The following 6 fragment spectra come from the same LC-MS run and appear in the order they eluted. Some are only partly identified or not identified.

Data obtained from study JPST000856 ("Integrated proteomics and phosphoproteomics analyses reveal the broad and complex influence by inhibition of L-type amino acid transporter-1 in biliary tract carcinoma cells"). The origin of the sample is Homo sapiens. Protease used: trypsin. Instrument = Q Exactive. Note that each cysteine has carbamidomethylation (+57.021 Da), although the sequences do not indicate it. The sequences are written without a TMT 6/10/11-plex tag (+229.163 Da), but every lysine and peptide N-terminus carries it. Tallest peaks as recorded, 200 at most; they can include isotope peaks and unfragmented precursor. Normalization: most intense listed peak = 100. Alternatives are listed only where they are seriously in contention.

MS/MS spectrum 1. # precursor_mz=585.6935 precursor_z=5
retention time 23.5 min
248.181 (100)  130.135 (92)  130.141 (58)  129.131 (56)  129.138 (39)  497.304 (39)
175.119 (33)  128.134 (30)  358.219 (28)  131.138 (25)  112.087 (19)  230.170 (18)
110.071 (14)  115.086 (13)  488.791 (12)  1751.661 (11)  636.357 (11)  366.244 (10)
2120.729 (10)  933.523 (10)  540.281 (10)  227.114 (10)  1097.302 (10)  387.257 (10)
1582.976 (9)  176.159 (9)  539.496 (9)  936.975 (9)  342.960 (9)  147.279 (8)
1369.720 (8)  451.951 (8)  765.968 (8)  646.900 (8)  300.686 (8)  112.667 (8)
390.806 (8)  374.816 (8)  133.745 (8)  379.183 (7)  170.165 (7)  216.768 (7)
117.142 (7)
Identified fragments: none made
Matches: unidentified

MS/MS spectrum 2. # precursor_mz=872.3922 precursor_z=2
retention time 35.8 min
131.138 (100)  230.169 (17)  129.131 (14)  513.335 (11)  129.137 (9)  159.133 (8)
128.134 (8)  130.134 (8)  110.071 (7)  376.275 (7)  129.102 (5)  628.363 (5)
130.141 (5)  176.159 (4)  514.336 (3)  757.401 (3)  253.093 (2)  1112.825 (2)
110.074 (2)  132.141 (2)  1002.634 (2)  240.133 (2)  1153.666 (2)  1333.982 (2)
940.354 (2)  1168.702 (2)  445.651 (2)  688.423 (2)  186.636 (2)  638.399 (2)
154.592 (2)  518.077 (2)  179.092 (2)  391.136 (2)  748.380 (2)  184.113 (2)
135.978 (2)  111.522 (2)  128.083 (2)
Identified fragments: none made
Matches: not identified

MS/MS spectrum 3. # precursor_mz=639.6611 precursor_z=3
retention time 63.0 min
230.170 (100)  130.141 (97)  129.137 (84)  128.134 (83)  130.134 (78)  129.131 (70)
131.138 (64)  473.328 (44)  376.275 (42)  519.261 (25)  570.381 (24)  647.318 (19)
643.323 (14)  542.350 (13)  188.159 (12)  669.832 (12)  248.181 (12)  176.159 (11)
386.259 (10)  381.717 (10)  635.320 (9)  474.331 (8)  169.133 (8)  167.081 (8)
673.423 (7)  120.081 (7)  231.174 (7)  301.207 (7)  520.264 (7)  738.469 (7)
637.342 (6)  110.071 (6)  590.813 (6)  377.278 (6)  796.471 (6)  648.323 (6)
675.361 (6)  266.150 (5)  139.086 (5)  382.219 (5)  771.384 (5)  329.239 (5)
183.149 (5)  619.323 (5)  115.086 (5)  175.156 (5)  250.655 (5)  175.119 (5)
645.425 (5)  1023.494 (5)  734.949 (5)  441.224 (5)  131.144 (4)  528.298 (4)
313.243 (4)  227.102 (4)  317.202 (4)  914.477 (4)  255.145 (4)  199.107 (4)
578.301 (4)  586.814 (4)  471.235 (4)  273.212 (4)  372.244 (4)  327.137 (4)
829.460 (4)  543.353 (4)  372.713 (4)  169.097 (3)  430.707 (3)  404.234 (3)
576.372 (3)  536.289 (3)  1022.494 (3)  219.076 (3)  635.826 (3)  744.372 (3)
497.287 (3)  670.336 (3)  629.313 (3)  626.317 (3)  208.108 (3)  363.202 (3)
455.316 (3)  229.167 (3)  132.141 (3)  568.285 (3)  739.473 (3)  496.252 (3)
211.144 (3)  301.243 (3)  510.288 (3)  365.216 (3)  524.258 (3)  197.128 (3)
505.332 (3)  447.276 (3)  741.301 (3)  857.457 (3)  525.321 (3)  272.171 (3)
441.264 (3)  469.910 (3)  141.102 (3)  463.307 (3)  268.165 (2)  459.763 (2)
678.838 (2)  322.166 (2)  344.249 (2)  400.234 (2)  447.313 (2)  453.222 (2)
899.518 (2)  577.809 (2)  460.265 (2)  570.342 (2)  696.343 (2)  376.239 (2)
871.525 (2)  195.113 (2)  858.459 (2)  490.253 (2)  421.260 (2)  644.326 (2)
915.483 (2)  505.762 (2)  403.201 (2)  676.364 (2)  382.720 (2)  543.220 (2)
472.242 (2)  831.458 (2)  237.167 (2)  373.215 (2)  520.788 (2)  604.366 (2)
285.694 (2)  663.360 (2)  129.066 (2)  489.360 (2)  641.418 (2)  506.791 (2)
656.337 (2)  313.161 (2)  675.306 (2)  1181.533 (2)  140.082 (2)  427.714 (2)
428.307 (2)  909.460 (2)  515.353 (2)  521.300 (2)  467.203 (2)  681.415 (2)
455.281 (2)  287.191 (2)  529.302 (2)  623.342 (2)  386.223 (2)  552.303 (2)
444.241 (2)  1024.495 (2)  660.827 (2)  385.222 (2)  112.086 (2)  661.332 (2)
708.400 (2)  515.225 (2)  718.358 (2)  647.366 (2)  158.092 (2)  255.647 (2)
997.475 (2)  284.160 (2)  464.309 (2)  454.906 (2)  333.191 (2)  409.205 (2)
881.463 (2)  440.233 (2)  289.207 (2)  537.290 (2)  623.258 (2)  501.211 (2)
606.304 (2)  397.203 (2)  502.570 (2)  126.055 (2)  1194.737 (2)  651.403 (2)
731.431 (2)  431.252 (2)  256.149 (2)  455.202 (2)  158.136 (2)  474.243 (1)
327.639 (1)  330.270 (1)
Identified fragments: none made
Matches: no reliable match

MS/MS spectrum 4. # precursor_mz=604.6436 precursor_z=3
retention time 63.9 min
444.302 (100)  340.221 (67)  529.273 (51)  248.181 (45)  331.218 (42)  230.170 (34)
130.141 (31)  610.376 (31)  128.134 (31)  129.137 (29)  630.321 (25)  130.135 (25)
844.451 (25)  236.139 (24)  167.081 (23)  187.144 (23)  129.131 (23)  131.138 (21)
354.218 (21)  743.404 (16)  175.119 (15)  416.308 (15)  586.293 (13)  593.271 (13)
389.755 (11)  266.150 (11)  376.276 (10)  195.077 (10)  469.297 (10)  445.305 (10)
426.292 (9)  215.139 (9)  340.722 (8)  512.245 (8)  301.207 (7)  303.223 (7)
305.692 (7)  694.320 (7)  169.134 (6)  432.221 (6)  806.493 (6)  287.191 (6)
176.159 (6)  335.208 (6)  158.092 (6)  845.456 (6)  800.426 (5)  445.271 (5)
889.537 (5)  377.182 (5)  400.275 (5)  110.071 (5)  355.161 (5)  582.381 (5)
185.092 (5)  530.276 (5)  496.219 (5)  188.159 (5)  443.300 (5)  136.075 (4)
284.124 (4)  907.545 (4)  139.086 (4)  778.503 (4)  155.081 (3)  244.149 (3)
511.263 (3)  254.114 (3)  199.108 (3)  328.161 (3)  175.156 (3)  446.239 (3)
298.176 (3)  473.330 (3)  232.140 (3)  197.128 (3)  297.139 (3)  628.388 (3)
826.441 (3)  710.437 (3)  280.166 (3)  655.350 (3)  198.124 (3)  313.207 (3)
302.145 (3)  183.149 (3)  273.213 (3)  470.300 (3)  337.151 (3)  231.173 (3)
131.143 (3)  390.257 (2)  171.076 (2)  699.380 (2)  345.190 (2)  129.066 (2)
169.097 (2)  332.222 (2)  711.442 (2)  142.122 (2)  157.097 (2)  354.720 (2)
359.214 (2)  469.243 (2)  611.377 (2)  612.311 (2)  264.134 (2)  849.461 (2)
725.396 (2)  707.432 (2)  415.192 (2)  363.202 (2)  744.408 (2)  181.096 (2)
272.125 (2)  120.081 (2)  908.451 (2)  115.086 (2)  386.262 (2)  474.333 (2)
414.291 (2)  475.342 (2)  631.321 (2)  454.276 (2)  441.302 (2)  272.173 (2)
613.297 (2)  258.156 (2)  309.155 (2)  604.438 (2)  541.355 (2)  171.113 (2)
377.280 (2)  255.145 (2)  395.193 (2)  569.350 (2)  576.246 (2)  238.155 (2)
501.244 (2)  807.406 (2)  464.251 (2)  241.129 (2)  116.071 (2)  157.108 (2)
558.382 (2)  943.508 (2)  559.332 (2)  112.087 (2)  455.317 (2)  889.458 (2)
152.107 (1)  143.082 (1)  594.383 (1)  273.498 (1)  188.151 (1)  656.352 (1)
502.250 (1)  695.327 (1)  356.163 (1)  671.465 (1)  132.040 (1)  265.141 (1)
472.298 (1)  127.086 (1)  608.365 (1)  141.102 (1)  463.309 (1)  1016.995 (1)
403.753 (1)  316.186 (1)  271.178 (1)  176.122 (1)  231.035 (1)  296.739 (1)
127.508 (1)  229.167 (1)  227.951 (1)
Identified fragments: none made
Matches: not identified

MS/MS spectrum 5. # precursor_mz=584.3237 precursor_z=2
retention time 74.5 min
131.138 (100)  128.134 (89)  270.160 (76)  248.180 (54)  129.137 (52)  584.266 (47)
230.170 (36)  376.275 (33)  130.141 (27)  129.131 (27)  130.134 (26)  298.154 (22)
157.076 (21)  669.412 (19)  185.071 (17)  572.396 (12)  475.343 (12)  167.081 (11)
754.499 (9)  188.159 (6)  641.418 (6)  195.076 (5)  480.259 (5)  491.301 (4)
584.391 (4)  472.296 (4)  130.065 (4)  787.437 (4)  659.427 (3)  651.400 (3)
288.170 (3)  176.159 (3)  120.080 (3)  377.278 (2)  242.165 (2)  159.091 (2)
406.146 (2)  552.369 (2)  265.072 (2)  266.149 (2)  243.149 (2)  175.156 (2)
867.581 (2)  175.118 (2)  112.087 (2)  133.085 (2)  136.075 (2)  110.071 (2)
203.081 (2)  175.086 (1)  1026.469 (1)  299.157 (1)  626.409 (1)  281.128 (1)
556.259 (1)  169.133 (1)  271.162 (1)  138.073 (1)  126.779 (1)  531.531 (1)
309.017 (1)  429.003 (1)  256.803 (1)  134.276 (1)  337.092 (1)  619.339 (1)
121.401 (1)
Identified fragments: none made
Matches: no confident match

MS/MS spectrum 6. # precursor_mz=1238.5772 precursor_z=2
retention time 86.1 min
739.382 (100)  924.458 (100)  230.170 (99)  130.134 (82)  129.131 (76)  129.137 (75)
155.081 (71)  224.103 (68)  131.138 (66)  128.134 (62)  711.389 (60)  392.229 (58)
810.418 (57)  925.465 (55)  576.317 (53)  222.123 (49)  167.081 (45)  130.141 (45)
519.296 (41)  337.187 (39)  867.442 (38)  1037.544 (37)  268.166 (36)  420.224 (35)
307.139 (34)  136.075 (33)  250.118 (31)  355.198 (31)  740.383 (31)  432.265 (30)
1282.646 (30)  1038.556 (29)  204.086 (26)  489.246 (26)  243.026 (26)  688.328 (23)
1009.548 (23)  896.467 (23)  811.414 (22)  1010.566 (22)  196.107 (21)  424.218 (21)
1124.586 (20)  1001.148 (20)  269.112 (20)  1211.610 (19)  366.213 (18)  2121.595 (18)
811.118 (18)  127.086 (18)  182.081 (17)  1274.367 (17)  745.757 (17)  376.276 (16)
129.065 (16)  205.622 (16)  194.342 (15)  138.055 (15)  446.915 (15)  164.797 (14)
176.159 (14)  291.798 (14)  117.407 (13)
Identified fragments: none made
Matches: unidentified